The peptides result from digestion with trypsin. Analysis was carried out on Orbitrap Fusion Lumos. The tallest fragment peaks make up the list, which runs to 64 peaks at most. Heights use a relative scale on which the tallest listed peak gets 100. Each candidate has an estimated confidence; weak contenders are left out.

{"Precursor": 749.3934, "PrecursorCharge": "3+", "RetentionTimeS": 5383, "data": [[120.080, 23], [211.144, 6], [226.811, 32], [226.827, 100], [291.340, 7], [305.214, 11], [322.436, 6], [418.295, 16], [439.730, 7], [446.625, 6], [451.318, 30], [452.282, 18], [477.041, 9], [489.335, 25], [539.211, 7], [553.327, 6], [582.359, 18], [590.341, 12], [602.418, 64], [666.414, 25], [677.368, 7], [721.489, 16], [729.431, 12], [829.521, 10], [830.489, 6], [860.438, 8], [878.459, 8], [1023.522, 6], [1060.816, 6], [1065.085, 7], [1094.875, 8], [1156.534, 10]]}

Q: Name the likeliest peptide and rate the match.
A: (+304.21)-N(+0.98)GLSNSYDFLTFMK(+304.21)
How sure: 95%

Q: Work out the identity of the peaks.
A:
| m/z | ion |
|---|---|
| 120.080 | imm F |
| 305.214 | intact tag |
| 451.318 | y1 |
| 582.359 | y2 |
| 590.341 | b3 |
| 677.368 | b4 |
| 729.431 | y3 |
| 830.489 | y4 |
| 860.438 | b6-H2O |
| 878.459 | b6 |
| 1023.522 | b7-H2O |
| 1156.534 | b8 |

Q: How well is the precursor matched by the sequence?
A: The deviation from the calculated m/z of 749.3935 is -0.1 ppm.

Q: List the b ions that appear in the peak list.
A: b3, b4, b6 and b8.

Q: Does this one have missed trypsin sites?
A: Missed cleavages: none.

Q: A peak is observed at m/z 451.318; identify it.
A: Identity of m/z 451.318: y1 - the last residue (K), charge 1+.